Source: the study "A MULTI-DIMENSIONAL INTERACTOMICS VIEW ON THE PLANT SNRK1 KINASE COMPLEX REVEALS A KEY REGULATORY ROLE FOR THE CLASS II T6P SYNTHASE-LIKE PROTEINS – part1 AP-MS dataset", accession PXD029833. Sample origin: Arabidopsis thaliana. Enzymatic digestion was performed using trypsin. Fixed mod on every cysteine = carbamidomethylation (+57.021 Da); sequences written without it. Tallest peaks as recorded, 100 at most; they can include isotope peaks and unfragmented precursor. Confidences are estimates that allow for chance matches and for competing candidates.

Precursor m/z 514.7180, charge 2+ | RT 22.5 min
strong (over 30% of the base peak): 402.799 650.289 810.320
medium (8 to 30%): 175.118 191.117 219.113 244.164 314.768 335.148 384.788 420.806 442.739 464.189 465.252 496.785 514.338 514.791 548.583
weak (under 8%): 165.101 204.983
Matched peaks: 175.118 [y1]; 335.148 [y2]; 464.189 [y3]; 650.289 [y5]; 810.320 [y6]; 219.113 [b2]; 191.117 [a2]
Suggested sequence: AFCSVECR
Match confidence: 0.99
Other candidates: none in contention
Modified residues: only the fixed ones
Molecular formula: C41H65N13O14S2
Mass error: -0.1 ppm
Explained intensity: 47%
Residues whose order the peaks leave open: A1-F2, S4-V5